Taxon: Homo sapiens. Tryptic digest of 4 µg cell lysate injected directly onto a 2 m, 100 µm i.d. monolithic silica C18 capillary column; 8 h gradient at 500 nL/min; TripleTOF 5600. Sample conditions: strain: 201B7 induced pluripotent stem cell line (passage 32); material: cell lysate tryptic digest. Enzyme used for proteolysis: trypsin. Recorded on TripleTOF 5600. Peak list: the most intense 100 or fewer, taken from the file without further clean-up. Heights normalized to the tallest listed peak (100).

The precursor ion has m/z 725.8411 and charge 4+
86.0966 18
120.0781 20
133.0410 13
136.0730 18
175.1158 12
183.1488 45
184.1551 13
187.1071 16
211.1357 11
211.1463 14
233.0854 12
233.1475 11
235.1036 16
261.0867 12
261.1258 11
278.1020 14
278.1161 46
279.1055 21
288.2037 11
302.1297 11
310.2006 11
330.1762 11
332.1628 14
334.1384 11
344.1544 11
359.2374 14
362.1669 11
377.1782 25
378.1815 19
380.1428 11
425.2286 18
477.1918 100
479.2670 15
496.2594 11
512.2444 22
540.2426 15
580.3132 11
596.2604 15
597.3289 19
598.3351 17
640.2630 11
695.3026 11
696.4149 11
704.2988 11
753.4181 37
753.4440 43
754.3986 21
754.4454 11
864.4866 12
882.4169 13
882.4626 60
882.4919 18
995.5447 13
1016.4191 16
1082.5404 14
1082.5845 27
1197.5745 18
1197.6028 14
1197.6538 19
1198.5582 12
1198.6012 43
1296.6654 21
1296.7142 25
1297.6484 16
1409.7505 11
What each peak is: 175.1158 [y1], 288.2037 [y2], 359.2374 [y3], 696.4149 [y6], 753.4440 [y7], 882.4919 [y8], 995.5447 [y9], 1082.5845 [y10], 1197.6028 [y11], 1296.7142 [y12], 1409.7505 [y13], 278.1161 [b2], 377.1782 [b3], 540.2426 [b4], 1016.4191 [b8], 479.2670 [y4-NH3], 580.3132 [y5-NH3], 261.0867 [b2-NH3], 512.2444 [a4], 302.1297 [int(VDS)], 334.1384 [int(DFA)], 362.1669 [int(YPT)], 380.1428 [int(TYD)], 477.1918 [int(PTYD)], 695.3026 [int(PTYDFA)], 86.0966 [immonium L/I], 120.0781 [immonium F], 133.0410 [immonium C(cam)], 136.0730 [immonium Y], 754.4454 [y7 M+1]
Assignment: YNVYPTYDFAC(+57.02)PIVDSIEGVTHALR 0.99
Mods: carbamidomethylation on C11; Chemical formula: C132H194N32O40S; Error: -17.1 ppm; Backbone bonds with an ion: 15 of 24; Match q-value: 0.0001; Source protein: Bifunctional glutamate/proline--tRNA ligase (EPRS1, P07814); Order not shown by the fragments: Y1-N2, P5-D8, F9-P12, V20-H22